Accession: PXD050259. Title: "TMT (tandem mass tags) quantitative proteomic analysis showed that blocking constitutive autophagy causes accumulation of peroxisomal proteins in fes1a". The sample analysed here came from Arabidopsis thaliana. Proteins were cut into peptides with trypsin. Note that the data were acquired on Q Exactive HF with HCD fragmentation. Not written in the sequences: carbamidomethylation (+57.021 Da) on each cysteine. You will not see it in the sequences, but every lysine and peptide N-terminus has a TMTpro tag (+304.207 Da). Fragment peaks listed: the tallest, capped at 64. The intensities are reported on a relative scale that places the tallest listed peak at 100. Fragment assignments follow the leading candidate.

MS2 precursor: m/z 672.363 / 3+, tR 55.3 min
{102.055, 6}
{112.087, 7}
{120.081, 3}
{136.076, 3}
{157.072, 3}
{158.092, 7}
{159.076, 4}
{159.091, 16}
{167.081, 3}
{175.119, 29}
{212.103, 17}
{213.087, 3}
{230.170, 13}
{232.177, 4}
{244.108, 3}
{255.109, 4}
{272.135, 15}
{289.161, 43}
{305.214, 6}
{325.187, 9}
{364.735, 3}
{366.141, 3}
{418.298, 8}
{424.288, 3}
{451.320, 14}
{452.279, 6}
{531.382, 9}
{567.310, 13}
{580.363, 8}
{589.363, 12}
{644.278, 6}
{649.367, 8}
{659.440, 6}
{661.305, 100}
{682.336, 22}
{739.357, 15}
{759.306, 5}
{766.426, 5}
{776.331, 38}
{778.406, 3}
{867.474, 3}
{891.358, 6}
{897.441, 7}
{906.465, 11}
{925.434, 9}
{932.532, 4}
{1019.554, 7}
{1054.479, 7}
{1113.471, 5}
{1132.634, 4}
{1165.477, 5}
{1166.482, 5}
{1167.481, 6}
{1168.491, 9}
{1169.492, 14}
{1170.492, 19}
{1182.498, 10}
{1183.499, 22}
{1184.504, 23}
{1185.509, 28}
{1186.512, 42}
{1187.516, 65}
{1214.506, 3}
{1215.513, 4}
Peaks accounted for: y1 +K at 451.32 | y2 +E at 580.36 | y4 +GE at 766.43 | y5 +T at 867.47 | b1 +L at 418.30 | b2 +L at 531.38 | b3 +Q at 659.44 | b6 +SAD at 932.53 | imm E at 102.06 | whole tag at 305.21
Top hit: LLQSADSETGEEK (90%)
Calculated mass: 2014.0716 Da; Explained intensity: 9%; Backbone bonds with an ion: 8 of 12; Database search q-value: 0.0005; Residues the ladder does not order: S4-D6, S7-E8, G10-E11
Further peaks fit a co-eluting peptide: FDDGWENR (2+, m/z 671.82): y1 at 175.12 | y2 at 289.16 | b2 at 567.31 | y5 at 661.31 | b3 at 682.34 | b4 at 739.36 | y6 at 776.33 | y7 at 891.36 | b5 at 925.43 | b6 at 1054.48